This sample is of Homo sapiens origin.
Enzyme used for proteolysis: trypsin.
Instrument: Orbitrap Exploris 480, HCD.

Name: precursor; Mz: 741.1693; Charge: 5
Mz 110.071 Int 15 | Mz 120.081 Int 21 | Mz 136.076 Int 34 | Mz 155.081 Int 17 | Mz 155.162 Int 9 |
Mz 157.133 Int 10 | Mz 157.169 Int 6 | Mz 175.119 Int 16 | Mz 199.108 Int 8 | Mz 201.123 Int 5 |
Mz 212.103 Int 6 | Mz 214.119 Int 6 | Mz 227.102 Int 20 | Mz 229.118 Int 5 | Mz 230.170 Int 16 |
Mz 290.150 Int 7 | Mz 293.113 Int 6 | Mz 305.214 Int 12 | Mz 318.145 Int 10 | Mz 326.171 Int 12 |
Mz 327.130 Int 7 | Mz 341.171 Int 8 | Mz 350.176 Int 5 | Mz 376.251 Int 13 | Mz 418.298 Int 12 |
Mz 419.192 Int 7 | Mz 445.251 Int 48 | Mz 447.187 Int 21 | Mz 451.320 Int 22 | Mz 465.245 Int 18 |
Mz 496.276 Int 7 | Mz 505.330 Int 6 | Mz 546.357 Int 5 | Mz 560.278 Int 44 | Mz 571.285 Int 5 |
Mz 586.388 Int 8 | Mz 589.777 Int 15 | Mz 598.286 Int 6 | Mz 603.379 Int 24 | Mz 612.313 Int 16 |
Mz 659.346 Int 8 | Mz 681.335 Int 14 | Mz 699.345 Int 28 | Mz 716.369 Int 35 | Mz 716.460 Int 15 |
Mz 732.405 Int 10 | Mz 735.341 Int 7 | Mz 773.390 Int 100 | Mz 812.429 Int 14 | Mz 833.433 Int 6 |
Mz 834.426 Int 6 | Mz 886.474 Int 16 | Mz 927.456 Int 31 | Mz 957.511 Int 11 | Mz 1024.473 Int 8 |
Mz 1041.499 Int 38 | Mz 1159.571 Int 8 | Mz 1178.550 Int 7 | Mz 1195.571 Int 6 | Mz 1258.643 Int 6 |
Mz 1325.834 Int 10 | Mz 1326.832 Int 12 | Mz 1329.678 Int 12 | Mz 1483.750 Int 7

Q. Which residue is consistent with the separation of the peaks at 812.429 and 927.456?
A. A difference of 115.027 is observed; it matches aspartate (D), residue mass 115.027.

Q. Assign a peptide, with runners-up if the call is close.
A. [+304.2071]-C[+57.0215]FSIDNPGYEPEVVAVHPGGDTVAIGGVDGNVR (99%)

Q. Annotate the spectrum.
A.
mz,ion
110.071,immonium H
120.081,immonium F
136.076,immonium Y
155.081,int(PG)
175.119,y1+
199.108,int(EP-CO)
201.123,int(SI)
212.103,int(NP)
214.119,int(NV)
227.102,int(EP)
229.118,int(ID)
293.113,int(YE)
305.214,cleaved tag
318.145,int(PGY)
326.171,int(PEV)
327.130,int(DNP)
350.176,y7-NH3++
445.251,y4+
447.187,int(PGYE)
465.245,b1+
496.276,int(PEVVA)
560.278,y5+
612.313,b2+
659.346,y6+
681.335,b3-H2O+
699.345,b3+
716.369,y7+
773.390,y8+
812.429,b4+
886.474,y9+
927.456,b5+
957.511,y10+
1024.473,b6-NH3+
1041.499,b6+
1178.550,b8-NH3+
1195.571,b8+
1329.678,y14+
1483.750,y16+

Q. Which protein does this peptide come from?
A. WD repeat-containing protein 1 (WDR1, O75083), residues 438 to 470.

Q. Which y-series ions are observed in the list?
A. y1, y4, y5, y6, y7, y8, y9, y10, y14 and y16.

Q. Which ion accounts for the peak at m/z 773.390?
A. You are looking at y8+ at m/z 773.390, which corresponds to the last 8 residues (GGVDGNVR), charge 1+.